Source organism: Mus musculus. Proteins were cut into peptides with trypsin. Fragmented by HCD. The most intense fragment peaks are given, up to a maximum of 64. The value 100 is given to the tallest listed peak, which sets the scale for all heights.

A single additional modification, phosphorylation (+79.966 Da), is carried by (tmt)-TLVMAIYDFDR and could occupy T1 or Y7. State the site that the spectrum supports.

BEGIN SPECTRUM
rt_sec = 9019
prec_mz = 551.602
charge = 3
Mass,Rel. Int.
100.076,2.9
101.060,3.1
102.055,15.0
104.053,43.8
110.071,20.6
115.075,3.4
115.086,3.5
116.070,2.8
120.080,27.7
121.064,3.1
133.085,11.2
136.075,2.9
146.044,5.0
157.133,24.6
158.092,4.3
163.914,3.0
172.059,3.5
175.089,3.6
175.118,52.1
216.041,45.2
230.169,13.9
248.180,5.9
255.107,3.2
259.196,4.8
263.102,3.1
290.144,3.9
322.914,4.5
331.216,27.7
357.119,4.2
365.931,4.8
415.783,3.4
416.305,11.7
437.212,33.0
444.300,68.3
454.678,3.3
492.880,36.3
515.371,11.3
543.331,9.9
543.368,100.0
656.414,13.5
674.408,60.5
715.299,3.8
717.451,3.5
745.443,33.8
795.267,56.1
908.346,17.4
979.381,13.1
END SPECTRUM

Y7 accounts for b2 at 444.300, b3 at 543.368 and b4 at 674.408, which T1 cannot do. The modification is on Y7: (tmt)-TLVMAIY(ph)DFDR.

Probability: 99%
Identified fragments: 543.368: b3; 444.300: b2; 674.408: b4; 795.267: y5; 175.118: y1; 216.041: immonium Y(ph); 104.053: immonium M; 745.443: b5; 437.212: y3; 331.216: b1; 120.080: immonium F; 908.346: y6; 230.169: intact tag; 979.381: y7; 416.305: a2; 515.371: a3; 158.092: y1-NH3; 357.119: IY(ph) internal; 290.144: y2; 717.451: a5; 454.678: y6++; 263.102: DF internal; 136.075: immonium Y